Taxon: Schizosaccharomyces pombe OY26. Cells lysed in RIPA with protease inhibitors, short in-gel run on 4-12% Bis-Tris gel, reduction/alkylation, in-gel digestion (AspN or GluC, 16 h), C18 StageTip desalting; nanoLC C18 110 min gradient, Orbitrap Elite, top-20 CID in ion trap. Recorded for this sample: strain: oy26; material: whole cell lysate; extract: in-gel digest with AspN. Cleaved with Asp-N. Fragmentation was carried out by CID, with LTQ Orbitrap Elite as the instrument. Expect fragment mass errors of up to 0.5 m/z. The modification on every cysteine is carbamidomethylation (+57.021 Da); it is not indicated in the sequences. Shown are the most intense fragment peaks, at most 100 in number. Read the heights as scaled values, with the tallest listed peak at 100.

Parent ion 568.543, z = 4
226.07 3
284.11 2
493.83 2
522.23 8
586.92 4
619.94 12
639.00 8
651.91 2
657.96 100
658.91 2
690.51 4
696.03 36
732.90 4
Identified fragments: 493.83 = b8²⁺, 522.23 = y11-NH3²⁺ or y11-H2O²⁺, 586.92 = b15³⁺, 619.94 = b16³⁺, 639.00 = b17³⁺, 657.96 = b18³⁺, 732.90 = b20³⁺
Peptide: DEKTVYHIQPSGRFVVGGPQG (high)
Modified residues: none | Protein match: S-adenosylmethionine synthase (sam1, O60198) | Residues: 224-244 | Neutral mass: 2270.143 Da | Order not shown by the fragments: D1-I8, Q9-V15, P19-Q20